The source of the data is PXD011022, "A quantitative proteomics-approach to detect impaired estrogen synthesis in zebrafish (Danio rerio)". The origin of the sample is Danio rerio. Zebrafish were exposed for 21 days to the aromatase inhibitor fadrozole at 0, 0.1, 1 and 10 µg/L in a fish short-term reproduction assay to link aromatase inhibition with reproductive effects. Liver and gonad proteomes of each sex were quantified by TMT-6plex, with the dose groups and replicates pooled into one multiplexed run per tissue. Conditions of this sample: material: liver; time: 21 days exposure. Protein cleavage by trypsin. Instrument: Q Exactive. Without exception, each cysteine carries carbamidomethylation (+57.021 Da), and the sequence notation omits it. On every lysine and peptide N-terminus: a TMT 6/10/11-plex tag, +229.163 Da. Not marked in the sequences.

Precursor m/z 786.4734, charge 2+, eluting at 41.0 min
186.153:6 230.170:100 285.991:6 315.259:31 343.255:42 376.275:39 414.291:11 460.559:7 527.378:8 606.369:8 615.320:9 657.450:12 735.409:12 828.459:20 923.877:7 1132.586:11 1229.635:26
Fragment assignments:
- 376.275: y1 +K
- 657.450: y4 +PAI
- 343.255: b1 +I
- 414.291: b2 +A
- 527.378: b3 +L
- 828.459: b6 +GED
- 315.259: a1
- 230.170: intact tag
Sequences that fit:
- IALGEDSPAIK, probability 99%
Modified residues: only the fixed ones
Chemical formula: C65[13C]8H124N14[15N]2O21
Monoisotopic mass: 1570.9336 Da
Intensity explained: 74%
From protein: Aspartate aminotransferase (got1, Q7ZUW8)
Probably co-isolated: IPPNWEETK (2+, m/z 786.44): y3 606.369, y4 735.409, y7 1132.586, y8 1229.635